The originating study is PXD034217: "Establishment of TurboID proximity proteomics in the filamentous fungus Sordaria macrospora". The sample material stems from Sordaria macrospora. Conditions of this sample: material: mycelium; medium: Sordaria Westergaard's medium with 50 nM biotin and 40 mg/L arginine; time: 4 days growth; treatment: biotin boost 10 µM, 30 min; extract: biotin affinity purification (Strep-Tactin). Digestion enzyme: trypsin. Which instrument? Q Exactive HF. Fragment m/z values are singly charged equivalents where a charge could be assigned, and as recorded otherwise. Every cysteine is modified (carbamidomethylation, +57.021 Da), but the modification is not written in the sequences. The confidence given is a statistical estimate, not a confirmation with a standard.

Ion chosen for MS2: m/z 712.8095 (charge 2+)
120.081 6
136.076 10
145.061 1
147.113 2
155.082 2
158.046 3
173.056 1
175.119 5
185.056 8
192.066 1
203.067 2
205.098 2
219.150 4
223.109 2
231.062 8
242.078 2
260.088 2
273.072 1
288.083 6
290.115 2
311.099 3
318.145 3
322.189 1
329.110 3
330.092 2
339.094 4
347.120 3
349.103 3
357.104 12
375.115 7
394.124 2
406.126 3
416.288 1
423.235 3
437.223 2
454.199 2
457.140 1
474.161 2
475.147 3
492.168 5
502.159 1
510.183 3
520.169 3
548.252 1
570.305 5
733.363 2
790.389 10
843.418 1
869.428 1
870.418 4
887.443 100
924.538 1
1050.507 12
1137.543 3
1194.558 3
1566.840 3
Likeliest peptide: N[Deamidated]DGSYPGYFTFR (confidence 0.98)
Mods: deamidation on N1; Elemental formula: C66H85N15O21; Theoretical neutral mass: 1423.6044 Da; Mass error: +0.0 ppm; Intensity explained: 75%; Protein: Biotin carboxylase (SMACR_09567, A0A8S8ZG96); Precursor neutral mass: 1423.604 Da; Stretches of unproven order: N1-D2
Explained peaks: 175.119 y1+; 322.189 y2+; 423.235 y3+; 570.305 y4+; 733.363 y5+; 790.389 y6+; 887.443 y7+; 1050.507 y8+; 1137.543 y9+; 1194.558 y10+; 231.062 b2+; 288.083 b3+; 375.115 b4+; 869.428 y7-H2O+; 870.418 y7-NH3+; 357.104 b4-H2O+; 520.169 b5-H2O+; 203.067 a2+; 260.088 a3+; 347.120 a4+; 145.061 GS internal; 155.082 PG internal; 173.056 DG internal; 318.145 YPG internal; 120.081 immonium F; 136.076 immonium Y